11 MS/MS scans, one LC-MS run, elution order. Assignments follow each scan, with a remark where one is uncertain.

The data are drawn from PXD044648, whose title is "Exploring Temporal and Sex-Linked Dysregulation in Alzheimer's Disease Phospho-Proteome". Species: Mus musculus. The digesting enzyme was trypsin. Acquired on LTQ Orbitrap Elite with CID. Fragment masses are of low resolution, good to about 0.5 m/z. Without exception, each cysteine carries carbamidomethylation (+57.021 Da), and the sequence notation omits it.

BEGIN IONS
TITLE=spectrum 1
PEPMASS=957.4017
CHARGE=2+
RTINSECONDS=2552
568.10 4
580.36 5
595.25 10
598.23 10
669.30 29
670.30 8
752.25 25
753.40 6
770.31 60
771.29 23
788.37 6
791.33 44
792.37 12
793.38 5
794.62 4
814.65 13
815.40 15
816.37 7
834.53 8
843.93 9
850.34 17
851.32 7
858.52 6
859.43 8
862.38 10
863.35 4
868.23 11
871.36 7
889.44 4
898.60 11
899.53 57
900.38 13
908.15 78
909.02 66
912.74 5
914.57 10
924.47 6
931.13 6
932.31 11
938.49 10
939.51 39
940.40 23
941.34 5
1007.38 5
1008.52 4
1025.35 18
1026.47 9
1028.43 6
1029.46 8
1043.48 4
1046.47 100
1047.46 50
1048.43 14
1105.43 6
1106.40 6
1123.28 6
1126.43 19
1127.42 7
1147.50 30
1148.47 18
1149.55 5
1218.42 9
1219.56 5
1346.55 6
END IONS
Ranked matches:
- VEGSN(+0.98)GAATPS(+79.97)APVCGSGSK - medium
Assigned peaks:
595.25	y6
598.23	b7-H2O
669.30	b8-H2O
770.31	b9-H2O
788.37	b9
791.33	y8
792.37	y8 isotope
834.53	y18-H2O²⁺
862.38	y9
863.35	y9 isotope
868.23	b10-NH3
1025.35	b12-H3PO4
1026.47	b12-H3PO4 isotope
1028.43	y11-H3PO4
1029.46	y10
1105.43	b12-H2O
1106.40	b12-NH3
1123.28	b12
1126.43	y11
1127.42	y11 isotope

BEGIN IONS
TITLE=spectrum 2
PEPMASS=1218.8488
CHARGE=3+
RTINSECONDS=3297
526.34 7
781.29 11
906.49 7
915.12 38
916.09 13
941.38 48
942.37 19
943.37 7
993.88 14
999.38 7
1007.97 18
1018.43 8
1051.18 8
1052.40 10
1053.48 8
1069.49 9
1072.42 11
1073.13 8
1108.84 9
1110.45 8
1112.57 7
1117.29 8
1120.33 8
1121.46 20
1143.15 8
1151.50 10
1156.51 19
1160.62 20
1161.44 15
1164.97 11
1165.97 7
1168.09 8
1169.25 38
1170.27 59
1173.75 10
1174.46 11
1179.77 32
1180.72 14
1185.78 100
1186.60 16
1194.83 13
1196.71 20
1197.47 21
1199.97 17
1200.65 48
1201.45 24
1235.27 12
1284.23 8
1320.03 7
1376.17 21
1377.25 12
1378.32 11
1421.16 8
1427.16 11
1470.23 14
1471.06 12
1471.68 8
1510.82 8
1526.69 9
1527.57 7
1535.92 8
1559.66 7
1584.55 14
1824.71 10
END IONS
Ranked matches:
- GQNGEDLSTGGAS(+79.97)PSAEGEPM(+15.99)SESLVQPGHDSEATK with an M+2 precursor - medium
Assigned peaks:
915.12	y17²⁺
941.38	y9
942.37	y9 isotope
1007.97	y19²⁺
1018.43	y30³⁺
1052.40	y10-NH3
1053.48	y10-NH3 isotope
1072.42	y20²⁺
1151.50	y22²⁺ or y11-NH3
1156.51	b13-H3PO4 or y34³⁺
1185.78	parent-H3PO4³⁺
1199.97	y23²⁺
1376.17	y27²⁺
1421.16	y29-H3PO4²⁺
1470.23	y29²⁺
1510.82	b31-H3PO4²⁺
1526.69	y30²⁺
1559.66	b31²⁺
1584.55	y15 or y31²⁺
1824.71	b19

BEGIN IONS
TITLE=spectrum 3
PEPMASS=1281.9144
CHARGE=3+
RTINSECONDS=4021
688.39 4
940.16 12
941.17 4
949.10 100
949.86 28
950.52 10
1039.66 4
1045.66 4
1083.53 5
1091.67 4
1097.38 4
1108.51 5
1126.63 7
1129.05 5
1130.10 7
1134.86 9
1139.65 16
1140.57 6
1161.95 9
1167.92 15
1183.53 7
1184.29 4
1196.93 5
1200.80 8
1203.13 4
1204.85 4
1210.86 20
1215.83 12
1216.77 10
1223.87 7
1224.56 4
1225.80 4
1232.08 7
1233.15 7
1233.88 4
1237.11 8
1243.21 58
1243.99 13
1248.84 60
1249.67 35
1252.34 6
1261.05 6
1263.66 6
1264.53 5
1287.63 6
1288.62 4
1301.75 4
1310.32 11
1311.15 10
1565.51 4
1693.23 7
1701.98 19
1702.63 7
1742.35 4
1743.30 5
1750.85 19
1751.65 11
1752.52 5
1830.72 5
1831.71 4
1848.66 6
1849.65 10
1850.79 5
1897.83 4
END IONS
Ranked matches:
- ATAVPDS(+79.97)LCKTPEDIST(+79.97)PPEGTKPCLQTPVTSER with an M+1 precursor - low
- ATAVPDSLCKT(+79.97)PEDIST(+79.97)PPEGTKPCLQTPVTSER with an M+1 precursor - very low
- ATAVPDS(+79.97)LCKTPEDIS(+79.97)TPPEGTKPCLQTPVTSER with an M+1 precursor - very low
- ATAVPDSLCKT(+79.97)PEDIS(+79.97)TPPEGTKPCLQTPVTSER with an M+1 precursor - very low
Same sequence; the site is what is uncertain.
Assigned peaks (top candidate):
688.39	y6
940.16	y17-H2O²⁺
949.10	y17²⁺
950.52	y25³⁺
1039.66	y18²⁺
1139.65	y20²⁺
1167.92	y30³⁺ or y31-H3PO4³⁺
1224.56	b11
1248.84	parent-H3PO4³⁺
1261.05	y23-H3PO4²⁺
1287.63	y11
1288.62	y11 isotope
1310.32	y23²⁺
1565.51	b14
1701.98	y30-H3PO4²⁺ or y29²⁺
1750.85	y30²⁺
1848.66	b17-H3PO4

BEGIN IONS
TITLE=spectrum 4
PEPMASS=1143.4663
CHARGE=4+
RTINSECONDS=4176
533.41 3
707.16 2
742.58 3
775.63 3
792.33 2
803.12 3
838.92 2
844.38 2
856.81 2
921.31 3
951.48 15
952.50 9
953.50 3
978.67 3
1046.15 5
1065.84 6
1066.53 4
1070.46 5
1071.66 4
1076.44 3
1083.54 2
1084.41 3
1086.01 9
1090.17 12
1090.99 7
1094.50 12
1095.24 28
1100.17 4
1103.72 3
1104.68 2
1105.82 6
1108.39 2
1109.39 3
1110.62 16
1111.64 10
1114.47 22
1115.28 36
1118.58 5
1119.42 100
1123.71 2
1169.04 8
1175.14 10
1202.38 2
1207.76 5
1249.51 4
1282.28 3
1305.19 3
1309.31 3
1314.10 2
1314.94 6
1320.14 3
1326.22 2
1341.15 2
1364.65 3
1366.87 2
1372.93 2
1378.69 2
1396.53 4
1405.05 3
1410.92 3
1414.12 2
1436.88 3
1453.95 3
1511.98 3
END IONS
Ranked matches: no confident match

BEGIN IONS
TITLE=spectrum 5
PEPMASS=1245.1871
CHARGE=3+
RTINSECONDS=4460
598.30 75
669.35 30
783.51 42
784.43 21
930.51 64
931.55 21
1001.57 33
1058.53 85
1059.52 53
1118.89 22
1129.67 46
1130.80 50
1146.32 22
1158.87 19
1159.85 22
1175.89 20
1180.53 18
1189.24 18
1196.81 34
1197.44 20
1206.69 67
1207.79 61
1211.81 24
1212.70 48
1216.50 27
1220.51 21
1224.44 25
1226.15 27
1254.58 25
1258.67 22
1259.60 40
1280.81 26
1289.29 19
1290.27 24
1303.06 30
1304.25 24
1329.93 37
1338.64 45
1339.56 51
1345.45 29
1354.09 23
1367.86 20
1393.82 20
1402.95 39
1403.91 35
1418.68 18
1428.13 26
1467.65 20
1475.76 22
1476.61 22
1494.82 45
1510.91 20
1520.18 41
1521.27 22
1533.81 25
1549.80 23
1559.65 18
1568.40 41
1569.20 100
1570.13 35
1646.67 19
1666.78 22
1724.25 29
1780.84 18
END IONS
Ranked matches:
- GVNFAEEPM(+15.99)RS(+79.97)DSEN(+0.98)GEEEEAAEAGAFNAPVINR - medium
- GVN(+0.98)FAEEPM(+15.99)RS(+79.97)DSENGEEEEAAEAGAFNAPVINR - very low
Assigned peaks (top candidate):
598.30	y5
669.35	y6
783.51	y7
784.43	y7 isotope
930.51	y8
931.55	y8 isotope
1001.57	y9
1058.53	y10
1059.52	y10 isotope
1118.89	b20-H3PO4²⁺
1129.67	y11
1212.70	parent-H3PO4³⁺
1216.50	b11-H3PO4
1258.67	y12
1303.06	b23²⁺
1338.64	b24²⁺
1393.82	b26-H2O²⁺
1402.95	b26²⁺
1418.68	b13-H3PO4
1549.80	y28-H2O²⁺
1559.65	b29-H2O²⁺
1568.40	b30-H3PO4²⁺ or b29²⁺
1666.78	b31²⁺

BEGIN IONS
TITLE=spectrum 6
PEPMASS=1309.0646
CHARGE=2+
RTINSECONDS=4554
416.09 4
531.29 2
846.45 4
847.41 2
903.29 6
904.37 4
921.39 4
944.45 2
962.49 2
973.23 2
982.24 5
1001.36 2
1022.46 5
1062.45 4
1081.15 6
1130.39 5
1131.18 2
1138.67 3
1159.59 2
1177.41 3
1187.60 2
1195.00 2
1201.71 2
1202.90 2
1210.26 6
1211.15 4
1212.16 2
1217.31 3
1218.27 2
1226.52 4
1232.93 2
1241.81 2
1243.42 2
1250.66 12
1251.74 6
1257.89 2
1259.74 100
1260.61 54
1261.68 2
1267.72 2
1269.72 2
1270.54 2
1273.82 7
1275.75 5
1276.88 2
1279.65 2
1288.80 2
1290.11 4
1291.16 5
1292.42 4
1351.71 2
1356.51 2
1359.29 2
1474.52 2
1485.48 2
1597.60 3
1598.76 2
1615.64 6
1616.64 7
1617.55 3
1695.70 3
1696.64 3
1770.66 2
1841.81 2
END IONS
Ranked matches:
- IEDSEPHIPLIDDT(+79.97)DAEDDAPTK with an M+1 precursor - low
- IEDS(+79.97)EPHIPLIDDTDAEDDAPTK with an M+1 precursor - low
Same sequence; the site is what is uncertain.
Assigned peaks (top candidate):
416.09	y4
531.29	y5
846.45	y8
847.41	y8 isotope
903.29	b8-H2O
904.37	b8-H2O isotope
921.39	b8
1081.15	y20-H3PO4²⁺
1138.67	y21-H3PO4²⁺
1159.59	y11-H3PO4
1226.52	b11-H2O
1259.74	parent-H3PO4²⁺
1474.52	b13
1597.60	y15-H3PO4
1598.76	y15-H3PO4 isotope
1695.70	y15
1696.64	y15 isotope
1770.66	b15
1841.81	b16

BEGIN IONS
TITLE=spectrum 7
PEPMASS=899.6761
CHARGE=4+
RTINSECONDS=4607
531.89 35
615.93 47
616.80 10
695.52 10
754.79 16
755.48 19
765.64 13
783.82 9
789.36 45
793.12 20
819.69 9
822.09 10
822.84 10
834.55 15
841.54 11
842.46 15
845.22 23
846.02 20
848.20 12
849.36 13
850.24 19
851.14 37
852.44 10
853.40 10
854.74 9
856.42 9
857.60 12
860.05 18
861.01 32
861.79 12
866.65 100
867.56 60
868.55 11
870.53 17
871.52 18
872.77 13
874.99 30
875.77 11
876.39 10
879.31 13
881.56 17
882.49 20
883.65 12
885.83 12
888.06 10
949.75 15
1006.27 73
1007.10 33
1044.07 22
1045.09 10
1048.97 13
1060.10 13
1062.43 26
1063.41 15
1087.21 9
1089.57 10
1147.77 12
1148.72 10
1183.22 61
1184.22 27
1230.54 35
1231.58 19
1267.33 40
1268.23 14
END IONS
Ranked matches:
- SLHTAS(+79.97)PSHGIQVLPEYLPADAPAPDQTDSSGQK with an M+1 precursor - low
- SLHTASPS(+79.97)HGIQVLPEYLPADAPAPDQTDSSGQK with an M+1 precursor - very low
- S(+79.97)LHTASPSHGIQVLPEYLPADAPAPDQTDSSGQK with an M+1 precursor - very low
- SLHT(+79.97)ASPSHGIQVLPEYLPADAPAPDQTDSSGQK with an M+1 precursor - very low
Same sequence; the site is what is uncertain.
Assigned peaks (top candidate):
531.89	y10²⁺
615.93	y12²⁺
754.79	b14²⁺ or b15-H3PO4²⁺
789.36	b22³⁺
849.36	y17²⁺
850.24	y8
874.99	parent-H3PO4⁴⁺
1006.27	b18²⁺
1044.07	y20²⁺
1062.43	y10
1063.41	y10 isotope
1147.77	b21²⁺
1183.22	b22²⁺
1230.54	y12
1267.33	b24²⁺

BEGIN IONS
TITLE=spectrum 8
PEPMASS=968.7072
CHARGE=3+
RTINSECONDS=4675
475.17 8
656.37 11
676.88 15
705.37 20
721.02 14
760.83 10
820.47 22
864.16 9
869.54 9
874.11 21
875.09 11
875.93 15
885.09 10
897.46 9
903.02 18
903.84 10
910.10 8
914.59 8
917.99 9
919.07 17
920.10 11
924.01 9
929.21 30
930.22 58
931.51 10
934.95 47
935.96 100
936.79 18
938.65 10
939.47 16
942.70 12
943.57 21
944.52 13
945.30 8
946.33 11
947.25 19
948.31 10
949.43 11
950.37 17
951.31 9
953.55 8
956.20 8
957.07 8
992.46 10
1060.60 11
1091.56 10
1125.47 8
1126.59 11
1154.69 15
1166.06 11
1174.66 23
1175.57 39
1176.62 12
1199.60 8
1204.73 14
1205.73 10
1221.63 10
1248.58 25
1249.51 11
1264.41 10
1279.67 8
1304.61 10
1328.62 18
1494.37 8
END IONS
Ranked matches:
- DVMSDETNNEETES(+79.97)PS(+79.97)QEFVNITK with an M+1 precursor - medium
- DVMSDETNNEETES(+79.97)PSQEFVNIT(+79.97)K with an M+1 precursor - very low
Same sequence; the site is what is uncertain.
Assigned peaks (top candidate):
475.17	y4
705.37	y11²⁺
721.02	y12-H3PO4²⁺
820.47	y13²⁺
885.09	y14²⁺
914.59	b16-H3PO4²⁺
935.96	parent-H3PO4³⁺
949.43	y15²⁺
1264.41	b11
1279.67	y21²⁺ or b22-H3PO4²⁺
1328.62	b22²⁺
1494.37	b13

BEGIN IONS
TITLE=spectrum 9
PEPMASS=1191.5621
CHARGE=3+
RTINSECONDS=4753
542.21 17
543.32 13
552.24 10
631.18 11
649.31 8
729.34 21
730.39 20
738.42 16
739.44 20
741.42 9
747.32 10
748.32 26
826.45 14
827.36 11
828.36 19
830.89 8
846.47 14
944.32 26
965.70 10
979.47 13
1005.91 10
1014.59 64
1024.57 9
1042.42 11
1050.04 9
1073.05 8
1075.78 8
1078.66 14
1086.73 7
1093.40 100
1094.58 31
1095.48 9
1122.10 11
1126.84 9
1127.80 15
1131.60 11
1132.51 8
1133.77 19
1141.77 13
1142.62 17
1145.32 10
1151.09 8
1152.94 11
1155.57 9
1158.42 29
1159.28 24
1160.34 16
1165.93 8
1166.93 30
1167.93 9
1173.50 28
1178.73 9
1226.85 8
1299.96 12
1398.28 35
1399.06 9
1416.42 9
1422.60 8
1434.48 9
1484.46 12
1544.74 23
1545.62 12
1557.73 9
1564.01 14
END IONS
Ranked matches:
- SSPGLYTAPVQDSLQPTAVS(+79.97)PTYSSDISPVSPSR with an M+1 precursor - medium
- SSPGLYTAPVQDSLQPTAVSPTY(+79.97)SSDISPVSPSR with an M+1 precursor - very low
Same sequence; the site is what is uncertain.
Assigned peaks (top candidate):
729.34	y7
846.47	a9
965.70	y19-H3PO4²⁺ or y18²⁺
1014.59	y19²⁺
1078.66	y20²⁺
1131.60	y11
1132.51	y11 isotope
1178.73	y22²⁺
1398.28	y26²⁺
1422.60	b27²⁺
1484.46	y28²⁺
1544.74	b15
1545.62	b15 isotope
1564.01	b30²⁺

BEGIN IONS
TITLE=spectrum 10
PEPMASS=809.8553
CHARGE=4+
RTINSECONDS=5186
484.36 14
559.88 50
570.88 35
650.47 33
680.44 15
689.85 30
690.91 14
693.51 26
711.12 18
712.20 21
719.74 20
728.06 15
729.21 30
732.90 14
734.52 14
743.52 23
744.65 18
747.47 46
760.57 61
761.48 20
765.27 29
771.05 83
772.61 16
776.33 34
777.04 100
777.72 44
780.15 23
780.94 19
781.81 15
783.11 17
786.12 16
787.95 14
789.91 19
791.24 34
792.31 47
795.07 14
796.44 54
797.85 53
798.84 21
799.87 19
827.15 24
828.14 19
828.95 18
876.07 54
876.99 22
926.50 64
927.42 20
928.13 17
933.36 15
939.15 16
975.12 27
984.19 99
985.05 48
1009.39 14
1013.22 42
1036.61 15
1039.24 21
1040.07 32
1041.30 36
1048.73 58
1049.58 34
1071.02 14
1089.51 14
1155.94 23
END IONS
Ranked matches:
- QDS(+79.97)DSDVVDVEDTEQDFIGEDHPVVIPR with an M+1 precursor - low
- QDSDS(+79.97)DVVDVEDTEQDFIGEDHPVVIPR with an M+1 precursor - very low
Same sequence; the site is what is uncertain.
Assigned peaks (top candidate):
484.36	y4
680.44	y6
711.12	b6-NH3
728.06	b6
729.21	b7-H3PO4
771.05	y20³⁺
827.15	b7
876.07	y15²⁺
926.50	y16²⁺ or b8
984.19	y17²⁺
1041.30	b9
1048.73	y18²⁺
1155.94	y20²⁺

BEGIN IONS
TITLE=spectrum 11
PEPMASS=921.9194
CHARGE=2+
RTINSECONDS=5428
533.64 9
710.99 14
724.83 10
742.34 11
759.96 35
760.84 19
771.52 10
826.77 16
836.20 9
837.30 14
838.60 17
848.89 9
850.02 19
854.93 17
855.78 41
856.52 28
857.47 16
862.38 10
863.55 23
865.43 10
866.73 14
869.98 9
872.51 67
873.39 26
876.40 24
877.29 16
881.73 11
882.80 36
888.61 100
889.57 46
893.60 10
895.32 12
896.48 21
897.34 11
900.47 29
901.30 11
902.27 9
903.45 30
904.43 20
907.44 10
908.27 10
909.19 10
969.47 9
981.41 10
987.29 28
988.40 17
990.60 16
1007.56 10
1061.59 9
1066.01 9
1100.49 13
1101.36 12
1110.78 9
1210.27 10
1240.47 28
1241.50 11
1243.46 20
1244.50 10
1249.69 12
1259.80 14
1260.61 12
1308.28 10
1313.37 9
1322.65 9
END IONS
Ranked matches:
- TGLEELVLSEMNS(+79.97)PSR with an M+1 precursor - low
- TGLEELVLSEMNSPS(+79.97)R with an M+1 precursor - very low
Same sequence; the site is what is uncertain.
Assigned peaks (top candidate):
742.34	b7
771.52	y6
855.78	b8
872.51	parent-H3PO4²⁺
900.47	y7
901.30	y7 isotope
987.29	y8
988.40	y8 isotope
1100.49	y9